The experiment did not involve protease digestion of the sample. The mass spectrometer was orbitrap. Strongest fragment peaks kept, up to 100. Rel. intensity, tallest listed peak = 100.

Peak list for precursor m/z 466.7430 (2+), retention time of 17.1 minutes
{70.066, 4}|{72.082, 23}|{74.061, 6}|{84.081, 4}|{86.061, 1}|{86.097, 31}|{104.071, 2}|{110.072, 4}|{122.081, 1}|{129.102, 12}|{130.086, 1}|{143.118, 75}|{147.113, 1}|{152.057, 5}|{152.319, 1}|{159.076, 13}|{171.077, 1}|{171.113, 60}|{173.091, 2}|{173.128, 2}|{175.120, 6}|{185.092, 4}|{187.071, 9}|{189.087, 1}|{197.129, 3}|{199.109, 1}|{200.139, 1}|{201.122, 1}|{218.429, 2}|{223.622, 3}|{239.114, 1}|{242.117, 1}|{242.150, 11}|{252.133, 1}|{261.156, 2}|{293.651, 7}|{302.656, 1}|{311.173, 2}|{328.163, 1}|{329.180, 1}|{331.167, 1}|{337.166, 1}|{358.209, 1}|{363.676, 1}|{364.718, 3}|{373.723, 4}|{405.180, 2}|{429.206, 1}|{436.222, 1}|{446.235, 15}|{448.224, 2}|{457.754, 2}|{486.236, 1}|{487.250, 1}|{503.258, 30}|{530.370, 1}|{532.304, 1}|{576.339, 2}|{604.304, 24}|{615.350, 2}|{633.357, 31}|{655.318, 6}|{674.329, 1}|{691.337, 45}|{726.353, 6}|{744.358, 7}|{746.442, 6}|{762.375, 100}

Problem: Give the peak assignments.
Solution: 175.120 [y1+ +R] | 446.235 [y4+ +PSS] | 503.258 [y5+ +G] | 252.133 [y5++] | 604.304 [y6+ +T] | 302.656 [y6++] | 691.337 [y7+ +S] | 762.375 [y8+ +A] | 171.113 [b2+ +AV] | 242.150 [b3+ +A] | 329.180 [b4+ +S] | 487.250 [b6+ +TG] | 429.206 [y4-NH3+] | 486.236 [y5-NH3+] | 293.651 [y6-H2O++] | 337.166 [y7-H2O++] | 744.358 [y8-H2O+] | 311.173 [b4-H2O+] | 143.118 [a2+] | 159.076 [internal-AS] | 171.077 [internal-ST-H2O] | 185.092 [internal-PS] | 189.087 [internal-ST] | 70.066 [imm P] | 72.082 [imm V] | 74.061 [imm T]

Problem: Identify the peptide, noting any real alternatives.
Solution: AVASTGPSSR [0.99]

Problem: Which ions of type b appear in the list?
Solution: b2, b3, b4 and b6.